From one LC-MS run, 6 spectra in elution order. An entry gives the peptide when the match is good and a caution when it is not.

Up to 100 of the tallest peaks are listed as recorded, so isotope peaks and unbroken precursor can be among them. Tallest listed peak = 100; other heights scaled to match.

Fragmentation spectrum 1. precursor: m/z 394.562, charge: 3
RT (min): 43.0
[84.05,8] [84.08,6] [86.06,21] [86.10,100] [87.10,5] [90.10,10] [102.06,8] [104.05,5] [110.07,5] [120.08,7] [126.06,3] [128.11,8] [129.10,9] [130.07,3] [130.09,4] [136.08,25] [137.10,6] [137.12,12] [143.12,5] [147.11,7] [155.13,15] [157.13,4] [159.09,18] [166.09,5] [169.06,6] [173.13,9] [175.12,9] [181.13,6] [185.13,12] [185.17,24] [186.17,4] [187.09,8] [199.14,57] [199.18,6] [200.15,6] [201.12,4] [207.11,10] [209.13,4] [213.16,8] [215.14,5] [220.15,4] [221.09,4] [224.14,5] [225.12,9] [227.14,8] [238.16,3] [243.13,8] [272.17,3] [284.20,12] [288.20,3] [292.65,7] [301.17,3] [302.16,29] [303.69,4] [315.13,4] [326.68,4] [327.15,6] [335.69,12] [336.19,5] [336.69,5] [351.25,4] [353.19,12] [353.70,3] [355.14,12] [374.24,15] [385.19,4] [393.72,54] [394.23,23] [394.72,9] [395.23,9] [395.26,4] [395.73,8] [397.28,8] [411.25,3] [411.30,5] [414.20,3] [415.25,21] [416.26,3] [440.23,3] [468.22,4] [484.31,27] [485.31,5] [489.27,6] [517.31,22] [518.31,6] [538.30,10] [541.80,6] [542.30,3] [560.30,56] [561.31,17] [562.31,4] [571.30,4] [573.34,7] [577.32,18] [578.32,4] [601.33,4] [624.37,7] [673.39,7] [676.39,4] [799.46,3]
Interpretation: VM[+15.9949]K[+8.0142]DSLSLVR[+10.0083] 99%
Protein's organism: Drosophila melanogaster
Interpreted peaks: 185.13 (y1 +R[+10.0083]), 284.20 (y2 +V), 397.28 (y3 +L), 199.14 (y3(2+)), 484.31 (y4 +S), 799.46 (y7 +DSL), 541.80 (y9(2+) +M[+15.9949]K[+8.0142]), 86.10 (immonium L/I), 104.05 (immonium M), 87.10 (immonium L/I iso1), 485.31 (y4 iso1), 542.30 (y9(2+) iso1)

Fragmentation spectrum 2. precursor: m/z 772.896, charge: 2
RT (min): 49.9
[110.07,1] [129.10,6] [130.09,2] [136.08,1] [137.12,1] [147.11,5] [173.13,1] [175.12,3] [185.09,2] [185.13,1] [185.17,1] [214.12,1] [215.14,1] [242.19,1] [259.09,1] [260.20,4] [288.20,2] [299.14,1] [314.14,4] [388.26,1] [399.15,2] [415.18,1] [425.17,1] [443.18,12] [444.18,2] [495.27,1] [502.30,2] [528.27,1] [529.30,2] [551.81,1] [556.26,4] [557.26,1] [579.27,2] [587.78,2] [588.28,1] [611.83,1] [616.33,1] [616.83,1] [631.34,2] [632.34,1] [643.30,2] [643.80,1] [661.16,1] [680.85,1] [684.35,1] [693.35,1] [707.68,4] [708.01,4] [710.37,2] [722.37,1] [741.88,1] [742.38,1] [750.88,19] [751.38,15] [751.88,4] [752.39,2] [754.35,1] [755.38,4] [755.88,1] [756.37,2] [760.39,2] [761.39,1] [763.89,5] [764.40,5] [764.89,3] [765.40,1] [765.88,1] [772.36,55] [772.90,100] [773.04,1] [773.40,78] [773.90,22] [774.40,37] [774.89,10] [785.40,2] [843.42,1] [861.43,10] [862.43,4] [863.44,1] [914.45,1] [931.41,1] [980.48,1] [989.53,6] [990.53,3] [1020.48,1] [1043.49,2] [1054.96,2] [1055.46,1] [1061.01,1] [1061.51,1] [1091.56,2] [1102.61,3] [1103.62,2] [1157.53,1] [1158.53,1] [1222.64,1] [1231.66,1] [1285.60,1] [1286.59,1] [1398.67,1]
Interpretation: [+26.0157]-TGEELKTEENQLK 60%
Interpreted peaks: 147.11 (y1 +K), 260.20 (y2 +L), 388.26 (y3 +Q), 502.30 (y4 +N), 631.34 (y5 +E), 760.39 (y6 +E), 861.43 (y7 +T), 989.53 (y8 +K), 495.27 (y8(2+)), 1102.61 (y9 +L), 551.81 (y9(2+)), 1231.66 (y10 +E), 616.33 (y10(2+)), 680.85 (y11(2+) +E), 185.09 (b2 +[+26.0157]-TG), 314.14 (b3 +E), 443.18 (b4 +E), 556.26 (b5 +L), 684.35 (b6 +K), 785.40 (b7 +T), 914.45 (b8 +E), 1043.49 (b9 +E), 1157.53 (b10 +N), 579.27 (b10(2+)), 1285.60 (b11 +Q), 643.30 (b11(2+)), 1398.67 (b12 +L), 129.10 (y1-H2O), 130.09 (y1-NH3), 242.19 (y2-H2O), 742.38 (y6-H2O), 843.42 (y7-H2O), 425.17 (b4-H2O), 415.18 (a4), 528.27 (a5), 763.89 (parent-H2O(2+)), 772.90 (parent(2+)), 259.09 (int EE), 444.18 (b4 iso1), 557.26 (b5 iso1), 616.83 (y10(2+) iso1), 632.34 (y5 iso1), 643.80 (b11(2+) iso1), 761.39 (y6 iso1), 764.40 (parent-H2O(2+) iso1), 773.40 (parent(2+) iso1), 773.90 (parent(2+) iso2), 774.40 (parent(2+) iso3), 862.43 (y7 iso1), 863.44 (y7 iso2), 990.53 (y8 iso1), 1103.62 (y9 iso1), 1158.53 (b10 iso1)

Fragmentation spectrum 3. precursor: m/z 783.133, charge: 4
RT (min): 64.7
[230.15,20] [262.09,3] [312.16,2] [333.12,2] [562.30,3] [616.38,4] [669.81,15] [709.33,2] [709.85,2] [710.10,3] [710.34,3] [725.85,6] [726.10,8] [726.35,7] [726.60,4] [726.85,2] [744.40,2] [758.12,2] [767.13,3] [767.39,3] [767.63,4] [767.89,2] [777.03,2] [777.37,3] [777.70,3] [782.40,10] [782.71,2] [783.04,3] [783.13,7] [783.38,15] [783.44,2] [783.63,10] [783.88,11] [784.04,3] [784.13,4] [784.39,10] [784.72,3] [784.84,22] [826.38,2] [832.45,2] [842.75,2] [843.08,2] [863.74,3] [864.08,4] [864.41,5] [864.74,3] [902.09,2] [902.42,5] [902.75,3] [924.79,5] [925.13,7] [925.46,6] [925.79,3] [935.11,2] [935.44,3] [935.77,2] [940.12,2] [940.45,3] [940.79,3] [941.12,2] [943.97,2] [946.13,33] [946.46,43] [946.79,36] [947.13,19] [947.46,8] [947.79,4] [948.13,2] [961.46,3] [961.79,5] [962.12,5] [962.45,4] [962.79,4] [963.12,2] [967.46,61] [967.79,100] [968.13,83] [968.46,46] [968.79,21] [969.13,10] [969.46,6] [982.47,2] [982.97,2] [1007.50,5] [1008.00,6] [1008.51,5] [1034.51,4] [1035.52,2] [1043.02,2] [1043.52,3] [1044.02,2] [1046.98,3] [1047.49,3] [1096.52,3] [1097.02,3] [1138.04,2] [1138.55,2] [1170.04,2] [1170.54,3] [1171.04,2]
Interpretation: TKPVDLHM[+15.9949]VELMEM[+31.9898]QHKSDTDTQLVR 45% or TKPVDLHM[+15.9949]VELM[+31.9898]EMQHKSDTDTQLVR 45%
These differ only in where the modification sits.
Protein's organism: Drosophila melanogaster
Interpreted peaks under the best match: 616.38 (y5), 832.45 (y7 +TD), 1034.51 (y9 +SD), 982.47 (y16(2+)), 1046.98 (y17(2+) +E), 1096.52 (y18(2+) +V), 1170.04 (y19(2+) +M[+15.9949]), 863.74 (y21(3+) +LH), 902.09 (y22(3+) +D), 935.11 (y23(3+) +V), 967.46 (y24(3+) +P), 725.85 (y24(4+)), 230.15 (b2 +TK), 1138.04 (y19-CH4SO(2+)), 767.13 (parent-CH4SO(4+)), 783.13 (parent(4+)), 312.16 (int PVD), 562.30 (int PVDLH), 709.33 (int PVDLHM[+15.9949]), 726.10 (y24(4+) iso1), 726.35 (y24(4+) iso2), 726.60 (y24(4+) iso3), 767.39 (parent-CH4SO(4+) iso1), 767.63 (parent-CH4SO(4+) iso2), 767.89 (parent-CH4SO(4+) iso3), 783.38 (parent(4+) iso1), 783.63 (parent(4+) iso2), 783.88 (parent(4+) iso3), 864.08 (y21(3+) iso1), 864.41 (y21(3+) iso2), 864.74 (y21(3+) iso3), 902.42 (y22(3+) iso1), 902.75 (y22(3+) iso2), 935.44 (y23(3+) iso1), 935.77 (y23(3+) iso2), 967.79 (y24(3+) iso1), 968.13 (y24(3+) iso2), 968.46 (y24(3+) iso3), 982.97 (y16(2+) iso1), 1035.52 (y9 iso1), 1047.49 (y17(2+) iso1), 1097.02 (y18(2+) iso1), 1138.55 (y19-CH4SO(2+) iso1), 1170.54 (y19(2+) iso1), 1171.04 (y19(2+) iso2)

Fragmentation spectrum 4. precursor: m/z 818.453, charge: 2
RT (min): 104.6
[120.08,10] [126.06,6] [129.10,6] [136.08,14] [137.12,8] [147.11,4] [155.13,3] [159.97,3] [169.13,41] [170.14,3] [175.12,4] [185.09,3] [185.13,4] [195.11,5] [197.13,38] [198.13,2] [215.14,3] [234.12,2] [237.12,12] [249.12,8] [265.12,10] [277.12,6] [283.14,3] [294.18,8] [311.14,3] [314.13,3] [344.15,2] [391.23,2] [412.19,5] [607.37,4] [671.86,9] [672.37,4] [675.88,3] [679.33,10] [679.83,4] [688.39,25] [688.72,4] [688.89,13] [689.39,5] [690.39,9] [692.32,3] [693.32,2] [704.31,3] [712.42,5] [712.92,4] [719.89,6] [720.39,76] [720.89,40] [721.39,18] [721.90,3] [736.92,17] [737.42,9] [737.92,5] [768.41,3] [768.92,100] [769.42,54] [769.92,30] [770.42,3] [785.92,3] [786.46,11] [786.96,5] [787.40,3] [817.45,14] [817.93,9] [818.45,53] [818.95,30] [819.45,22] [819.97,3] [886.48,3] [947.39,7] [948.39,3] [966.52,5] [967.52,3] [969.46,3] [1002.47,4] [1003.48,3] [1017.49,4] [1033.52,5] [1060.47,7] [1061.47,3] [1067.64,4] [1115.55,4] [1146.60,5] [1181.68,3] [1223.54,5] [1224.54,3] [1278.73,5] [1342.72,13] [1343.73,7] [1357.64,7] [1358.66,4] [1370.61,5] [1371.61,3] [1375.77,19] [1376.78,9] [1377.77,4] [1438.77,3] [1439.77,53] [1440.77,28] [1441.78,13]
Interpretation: VPPPVIM[+15.9949]VQNVNFR[+10.0083] 99%
Interpreted peaks: 185.13 (y1 +R[+10.0083]), 787.40 (y6), 886.48 (y7 +V), 1033.52 (y8 +M[+15.9949]), 1146.60 (y9 +I), 1342.72 (y11 +PV), 671.86 (y11(2+)), 1439.77 (y12 +P), 720.39 (y12(2+)), 768.92 (y13(2+) +P), 197.13 (b2 +VP), 294.18 (b3 +P), 391.23 (b4 +P), 1278.73 (y11-CH4SO), 1375.77 (y12-CH4SO), 688.39 (y12-CH4SO(2+)), 736.92 (y13-CH4SO(2+)), 169.13 (a2), 786.46 (parent-CH4SO(2+)), 818.45 (parent(2+)), 195.11 (int PP), 120.08 (immonium F), 170.14 (a2 iso1), 198.13 (b2 iso1), 672.37 (y11(2+) iso1), 688.89 (y12-CH4SO(2+) iso1), 689.39 (y12-CH4SO(2+) iso2), 720.89 (y12(2+) iso1), 721.39 (y12(2+) iso2), 721.90 (y12(2+) iso3), 737.42 (y13-CH4SO(2+) iso1), 737.92 (y13-CH4SO(2+) iso2), 769.42 (y13(2+) iso1), 769.92 (y13(2+) iso2), 770.42 (y13(2+) iso3), 786.96 (parent-CH4SO(2+) iso1), 818.95 (parent(2+) iso1), 819.45 (parent(2+) iso2), 1343.73 (y11 iso1), 1376.78 (y12-CH4SO iso1), 1377.77 (y12-CH4SO iso2), 1440.77 (y12 iso1), 1441.78 (y12 iso2)

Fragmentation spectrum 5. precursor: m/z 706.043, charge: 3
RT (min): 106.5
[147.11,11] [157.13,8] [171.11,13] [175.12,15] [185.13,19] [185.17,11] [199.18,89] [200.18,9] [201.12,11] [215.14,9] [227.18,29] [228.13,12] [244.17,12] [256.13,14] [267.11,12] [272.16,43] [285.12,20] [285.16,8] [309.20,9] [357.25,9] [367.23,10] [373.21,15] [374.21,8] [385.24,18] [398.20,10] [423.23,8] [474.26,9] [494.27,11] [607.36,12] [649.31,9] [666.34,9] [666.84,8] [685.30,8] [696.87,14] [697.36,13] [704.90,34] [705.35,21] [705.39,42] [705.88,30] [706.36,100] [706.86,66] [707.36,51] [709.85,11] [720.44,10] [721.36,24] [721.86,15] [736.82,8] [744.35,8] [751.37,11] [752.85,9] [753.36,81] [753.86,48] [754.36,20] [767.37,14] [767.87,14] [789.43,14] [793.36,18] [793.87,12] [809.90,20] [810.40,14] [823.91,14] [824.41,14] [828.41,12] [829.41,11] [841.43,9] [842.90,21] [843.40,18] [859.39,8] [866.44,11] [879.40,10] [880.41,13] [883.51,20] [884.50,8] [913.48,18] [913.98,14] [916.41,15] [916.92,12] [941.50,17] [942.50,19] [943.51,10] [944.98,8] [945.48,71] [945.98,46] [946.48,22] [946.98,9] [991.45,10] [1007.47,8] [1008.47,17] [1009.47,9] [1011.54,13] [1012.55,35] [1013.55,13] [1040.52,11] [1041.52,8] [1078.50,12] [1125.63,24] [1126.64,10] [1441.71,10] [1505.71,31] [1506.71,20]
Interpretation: LISALIPYWDM[+15.9949]ANHR[+10.0083]PGK[+8.0142] 85% or LISALIPYW[+15.9949]DMANHR[+10.0083]PGK[+8.0142] 5%
These differ only in where the modification sits.
Protein's organism: Drosophila melanogaster
Interpreted peaks under the best match: 309.20 (y3 +PGK[+8.0142]), 1505.71 (y12), 753.36 (y12(2+)), 809.90 (y13(2+) +I), 866.44 (y14(2+) +L), 945.48 (y16(2+) +SA), 227.18 (b2 +LI), 385.24 (b4 +SA), 1441.71 (y12-CH4SO), 721.36 (y12-CH4SO(2+)), 744.35 (y12-H2O(2+)), 913.48 (y16-CH4SO(2+)), 367.23 (b4-H2O), 199.18 (a2), 357.25 (a4), 272.16 (int ISA), 200.18 (a2 iso1), 721.86 (y12-CH4SO(2+) iso1), 753.86 (y12(2+) iso1), 754.36 (y12(2+) iso2), 810.40 (y13(2+) iso1), 913.98 (y16-CH4SO(2+) iso1), 945.98 (y16(2+) iso1), 946.48 (y16(2+) iso2), 946.98 (y16(2+) iso3), 1506.71 (y12 iso1)

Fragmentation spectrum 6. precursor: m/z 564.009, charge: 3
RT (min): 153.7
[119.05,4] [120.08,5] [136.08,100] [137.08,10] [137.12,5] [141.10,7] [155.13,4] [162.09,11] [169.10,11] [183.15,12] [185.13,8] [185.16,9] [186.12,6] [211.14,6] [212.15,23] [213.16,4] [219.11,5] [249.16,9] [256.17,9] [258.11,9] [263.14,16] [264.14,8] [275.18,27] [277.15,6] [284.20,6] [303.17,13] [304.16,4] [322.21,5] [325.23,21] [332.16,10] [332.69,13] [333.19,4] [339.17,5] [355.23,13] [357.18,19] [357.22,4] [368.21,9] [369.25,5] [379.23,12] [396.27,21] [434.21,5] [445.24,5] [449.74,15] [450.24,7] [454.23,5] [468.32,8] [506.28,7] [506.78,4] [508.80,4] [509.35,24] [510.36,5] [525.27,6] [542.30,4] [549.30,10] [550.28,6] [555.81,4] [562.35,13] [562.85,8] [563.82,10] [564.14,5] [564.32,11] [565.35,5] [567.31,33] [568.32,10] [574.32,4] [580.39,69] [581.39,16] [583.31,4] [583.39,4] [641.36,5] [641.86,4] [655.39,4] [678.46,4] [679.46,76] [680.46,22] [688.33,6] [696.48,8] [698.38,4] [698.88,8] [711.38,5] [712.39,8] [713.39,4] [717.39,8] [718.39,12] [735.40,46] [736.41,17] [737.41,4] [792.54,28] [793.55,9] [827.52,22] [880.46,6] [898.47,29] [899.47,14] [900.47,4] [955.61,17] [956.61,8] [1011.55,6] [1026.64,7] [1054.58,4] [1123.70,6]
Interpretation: QEVPIPAYLVAIAIGK[+8.0142] 99%
Interpreted peaks: 155.13 (y1 +K[+8.0142]), 212.15 (y2 +G), 325.23 (y3 +I), 396.27 (y4 +A), 509.35 (y5 +I), 580.39 (y6 +A), 679.46 (y7 +V), 792.54 (y8 +L), 955.61 (y9 +Y), 1026.64 (y10 +A), 1123.70 (y11 +P), 562.35 (y11(2+)), 258.11 (b2 +QE), 357.18 (b3 +V), 454.23 (b4 +P), 567.31 (b5 +I), 735.40 (b7 +PA), 898.47 (b8 +Y), 1011.55 (b9 +L), 137.12 (y1-H2O), 339.17 (b3-H2O), 549.30 (b5-H2O), 550.28 (b5-NH3), 717.39 (b7-H2O), 880.46 (b8-H2O), 141.10 (int PA-CO), 169.10 (int PA), 183.15 (int PI-CO), 185.13 (int AI), 185.16 (int LV-CO), 211.14 (int PI), 213.16 (int LV), 249.16 (int YL-CO), 256.17 (int AIA), 277.15 (int YL), 284.20 (int LVA), 332.16 (int PAY), 355.23 (int VAIA), 369.25 (int AIAI), 379.23 (int PIPA), 445.24 (int IPAY), 542.30 (int PIPAY), 655.39 (int PIPAYL), 136.08 (immonium Y), 137.08 (immonium Y iso1), 510.36 (y5 iso1), 562.85 (y11(2+) iso1), 568.32 (b5 iso1), 581.39 (y6 iso1), 680.46 (y7 iso1), 736.41 (b7 iso1), 737.41 (b7 iso2), 793.55 (y8 iso1), 899.47 (b8 iso1), 900.47 (b8 iso2), 956.61 (y9 iso1)

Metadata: In terms of species, the sample is from Drosophila melanogaster. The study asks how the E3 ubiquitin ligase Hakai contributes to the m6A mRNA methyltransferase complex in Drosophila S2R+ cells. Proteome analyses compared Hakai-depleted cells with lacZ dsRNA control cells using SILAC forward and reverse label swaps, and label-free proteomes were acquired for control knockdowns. Sample conditions: strain: S2R+; material: cells; silac mix: Hakai knockdown (heavy) vs lacZ control knockdown (light), forward. Peptides were generated by digestion with trypsin. The fragmentation method was HCD, and the measurements were made on Q Exactive Plus.